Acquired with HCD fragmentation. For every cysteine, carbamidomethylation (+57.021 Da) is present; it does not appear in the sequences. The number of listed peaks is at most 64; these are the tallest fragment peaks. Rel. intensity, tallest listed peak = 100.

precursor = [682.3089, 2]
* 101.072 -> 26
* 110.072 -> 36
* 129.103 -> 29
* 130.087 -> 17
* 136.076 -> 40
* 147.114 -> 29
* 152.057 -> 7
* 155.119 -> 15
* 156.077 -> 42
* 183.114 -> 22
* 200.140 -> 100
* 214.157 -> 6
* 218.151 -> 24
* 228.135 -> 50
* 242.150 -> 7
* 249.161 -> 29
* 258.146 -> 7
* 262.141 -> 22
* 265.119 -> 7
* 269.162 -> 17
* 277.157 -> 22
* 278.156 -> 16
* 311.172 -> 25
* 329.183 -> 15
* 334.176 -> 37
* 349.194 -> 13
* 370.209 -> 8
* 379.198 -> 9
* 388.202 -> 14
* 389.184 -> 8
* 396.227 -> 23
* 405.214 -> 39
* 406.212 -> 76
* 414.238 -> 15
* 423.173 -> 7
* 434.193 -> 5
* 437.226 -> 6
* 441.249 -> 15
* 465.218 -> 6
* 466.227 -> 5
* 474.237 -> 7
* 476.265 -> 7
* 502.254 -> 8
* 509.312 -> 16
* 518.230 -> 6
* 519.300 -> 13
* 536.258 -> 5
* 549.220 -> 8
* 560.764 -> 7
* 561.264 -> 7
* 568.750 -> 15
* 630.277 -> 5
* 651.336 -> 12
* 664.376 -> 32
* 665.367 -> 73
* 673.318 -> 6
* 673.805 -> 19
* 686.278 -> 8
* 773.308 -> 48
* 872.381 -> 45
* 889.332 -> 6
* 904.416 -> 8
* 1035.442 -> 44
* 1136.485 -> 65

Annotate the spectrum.
200.140 (a2), 1136.485 (y10), 228.135 (b2), 773.308 (y7), 872.381 (y8), 1035.442 (y9), 136.076 (Y immonium), 110.072 (H immonium), 129.103 (y1-H2O), 147.114 (y1), 311.172 (b3-H2O), 262.141 (y2), 673.805 (precursor-NH3(2+)), 130.087 (y1-NH3), 329.183 (b3), 568.750 (y10(2+)), 549.220 (y5), 686.278 (y6), 474.237 (b4-H2O), 265.119 (int. TY), 518.230 (y9(2+)), 673.318 (precursor-H2O(2+)), 434.193 (y4)

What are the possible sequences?
NLTYVSHDGDDK
Conf.: 99%

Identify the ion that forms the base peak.
Ion a2 is the peak at m/z 200.140: the first 2 residues (NL), charge 1+, minus CO.